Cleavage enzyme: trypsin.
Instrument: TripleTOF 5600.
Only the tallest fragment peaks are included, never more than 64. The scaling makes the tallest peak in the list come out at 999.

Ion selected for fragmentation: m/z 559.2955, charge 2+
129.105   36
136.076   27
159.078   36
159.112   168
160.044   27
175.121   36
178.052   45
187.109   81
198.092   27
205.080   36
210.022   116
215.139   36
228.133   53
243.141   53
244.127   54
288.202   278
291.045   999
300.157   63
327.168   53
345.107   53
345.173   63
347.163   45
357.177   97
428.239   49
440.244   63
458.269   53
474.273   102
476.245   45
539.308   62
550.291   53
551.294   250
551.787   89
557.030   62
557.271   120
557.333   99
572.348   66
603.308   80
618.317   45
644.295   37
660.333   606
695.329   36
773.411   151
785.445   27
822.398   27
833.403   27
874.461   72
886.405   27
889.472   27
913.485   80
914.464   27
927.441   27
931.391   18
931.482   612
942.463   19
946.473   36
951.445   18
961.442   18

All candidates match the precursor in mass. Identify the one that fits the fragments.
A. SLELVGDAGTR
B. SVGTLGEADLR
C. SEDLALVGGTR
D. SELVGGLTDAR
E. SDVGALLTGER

Answer: B (SVGTLGEADLR). Count the b and y ions that match: 1 for A, 12 for B, 1 for C, 1 for D and 2 for E.

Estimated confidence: very strong
Labelled peaks: y9 (931.48); y6 (660.33); y2 (288.20); a2 (159.11); y7 (773.41); y4 (474.27); b2 (187.11); y5 (603.31); y9-H2O (913.49); y8 (874.46); b5-H2O (440.24); int(LGE) (300.16); b4 (345.17); b3 (244.13); b4-H2O (327.17); b5 (458.27); precursor-H2O²⁺ (550.29); int(GT) (159.08); y1 (175.12); int(TL) (215.14); y9-NH3 (914.46)